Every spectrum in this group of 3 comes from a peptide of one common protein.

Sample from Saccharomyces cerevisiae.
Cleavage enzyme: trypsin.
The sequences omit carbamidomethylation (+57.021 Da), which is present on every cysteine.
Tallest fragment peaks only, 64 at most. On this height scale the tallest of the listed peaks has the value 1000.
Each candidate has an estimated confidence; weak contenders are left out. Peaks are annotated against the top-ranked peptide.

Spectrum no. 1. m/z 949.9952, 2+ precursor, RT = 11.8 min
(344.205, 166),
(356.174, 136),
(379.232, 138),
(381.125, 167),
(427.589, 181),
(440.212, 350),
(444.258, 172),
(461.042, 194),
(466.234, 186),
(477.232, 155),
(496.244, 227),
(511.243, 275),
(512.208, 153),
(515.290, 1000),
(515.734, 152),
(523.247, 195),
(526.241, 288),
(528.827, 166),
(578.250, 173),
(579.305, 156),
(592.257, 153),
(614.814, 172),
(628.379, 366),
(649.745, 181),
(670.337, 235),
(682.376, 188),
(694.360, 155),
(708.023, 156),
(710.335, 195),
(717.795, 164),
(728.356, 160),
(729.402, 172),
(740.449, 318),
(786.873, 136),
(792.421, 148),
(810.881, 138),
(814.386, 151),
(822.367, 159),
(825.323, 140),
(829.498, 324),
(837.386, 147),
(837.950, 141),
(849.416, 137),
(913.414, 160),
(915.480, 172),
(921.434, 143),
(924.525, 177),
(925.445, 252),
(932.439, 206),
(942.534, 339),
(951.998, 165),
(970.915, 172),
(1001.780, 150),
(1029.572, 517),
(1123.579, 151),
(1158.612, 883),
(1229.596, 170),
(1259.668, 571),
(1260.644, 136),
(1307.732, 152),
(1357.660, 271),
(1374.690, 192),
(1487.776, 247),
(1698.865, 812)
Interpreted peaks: {"y4": 444.26, "y5 +A": 515.29, "y6 +L": 628.38, "y9 +NSL": 942.53, "y10 +S": 1029.57, "y11 +E": 1158.61, "y12 +T": 1259.67, "y13 +D": 1374.69, "y14 +L": 1487.78, "y16 +PN": 1698.87, "y9-H2O": 924.53, "y13-NH3": 1357.66, "internal PNLD": 440.21}
Assignment: ISPNLDTESNSLLATPAR, 99%

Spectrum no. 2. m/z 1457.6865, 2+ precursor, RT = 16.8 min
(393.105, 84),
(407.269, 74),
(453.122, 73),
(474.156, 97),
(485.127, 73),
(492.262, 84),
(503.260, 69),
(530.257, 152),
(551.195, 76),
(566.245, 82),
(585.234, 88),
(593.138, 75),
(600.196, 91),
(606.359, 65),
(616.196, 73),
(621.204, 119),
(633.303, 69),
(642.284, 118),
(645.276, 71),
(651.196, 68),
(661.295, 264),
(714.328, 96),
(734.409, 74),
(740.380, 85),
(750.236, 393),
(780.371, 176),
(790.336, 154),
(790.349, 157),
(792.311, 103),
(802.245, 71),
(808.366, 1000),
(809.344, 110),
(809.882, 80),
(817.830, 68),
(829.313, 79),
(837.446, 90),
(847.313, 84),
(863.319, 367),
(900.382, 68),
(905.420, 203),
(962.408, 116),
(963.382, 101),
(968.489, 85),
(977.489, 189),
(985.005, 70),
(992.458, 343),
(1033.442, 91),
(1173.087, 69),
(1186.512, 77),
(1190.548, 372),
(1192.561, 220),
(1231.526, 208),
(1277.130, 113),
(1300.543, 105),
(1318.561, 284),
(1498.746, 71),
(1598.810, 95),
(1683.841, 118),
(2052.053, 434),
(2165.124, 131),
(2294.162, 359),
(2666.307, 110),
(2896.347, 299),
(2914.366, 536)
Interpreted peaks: {"y5": 621.20, "y6 +E": 750.24, "y7 +I": 863.32, "y8 +V": 962.41, "y9 +A": 1033.44, "y11 +PT": 1231.53, "y12 +S": 1318.56, "b5": 530.26, "b6 +M": 661.30, "b7 +F": 808.37, "b8 +P": 905.42, "b9 +S": 992.46, "b11 +PT": 1190.55, "b16": 1683.84, "b20": 2052.05, "b21 +I": 2165.12, "b22 +E": 2294.16, "b25 +EEN": 2666.31, "y4-H2O": 474.16, "y12-H2O": 1300.54, "b7-H2O": 790.35, "b14-H2O^2": 740.38, "b19-NH3^2": 968.49, "a6": 633.30, "a7": 780.37, "precursor": 2914.37}
Assignment: SKNAEMFPSPTPPLVSPTAVIEEENDD, 99%

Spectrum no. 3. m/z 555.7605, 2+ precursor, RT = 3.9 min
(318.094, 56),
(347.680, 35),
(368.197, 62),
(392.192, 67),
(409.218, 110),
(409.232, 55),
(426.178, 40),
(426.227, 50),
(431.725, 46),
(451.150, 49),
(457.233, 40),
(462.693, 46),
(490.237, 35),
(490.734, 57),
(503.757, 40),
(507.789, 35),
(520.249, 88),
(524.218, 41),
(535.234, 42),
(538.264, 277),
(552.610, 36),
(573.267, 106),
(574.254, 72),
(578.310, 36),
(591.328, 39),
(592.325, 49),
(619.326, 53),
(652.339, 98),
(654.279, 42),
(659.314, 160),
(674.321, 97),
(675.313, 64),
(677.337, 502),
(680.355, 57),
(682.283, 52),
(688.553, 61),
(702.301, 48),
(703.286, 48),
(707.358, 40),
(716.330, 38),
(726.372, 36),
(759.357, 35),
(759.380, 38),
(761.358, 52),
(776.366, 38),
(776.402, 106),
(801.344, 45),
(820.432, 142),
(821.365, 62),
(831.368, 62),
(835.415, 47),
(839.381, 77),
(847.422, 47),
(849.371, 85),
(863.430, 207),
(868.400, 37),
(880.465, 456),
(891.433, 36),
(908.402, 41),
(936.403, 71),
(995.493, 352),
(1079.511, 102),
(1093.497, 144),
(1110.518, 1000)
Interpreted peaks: {"y3 +FSR": 409.22, "y4 +E": 538.26, "y5^2 +R": 347.68, "y7 +SV": 880.47, "y8 +D": 995.49, "b3 +DDS": 318.09, "b5 +VR": 573.27, "b6 +E": 702.30, "b7 +F": 849.37, "b8 +S": 936.40, "y3-NH3": 392.19, "y4-H2O": 520.25, "y5-NH3": 677.34, "y6-NH3": 776.40, "y7-NH3": 863.43, "y7-H2O^2": 431.73, "b7-H2O": 831.37, "precursor": 1110.52}
Assignment: DDSVREFSR, 99%

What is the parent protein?
Protein SRL3 (SRL3, P36167).

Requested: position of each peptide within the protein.
ISPNLDTESNSLLATPAR (26-43), SKNAEMFPSPTPPLVSPTAVIEEENDD (90-116), DDSVREFSR (115-123).

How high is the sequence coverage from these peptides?
A total of 52 of 246 residues (21%).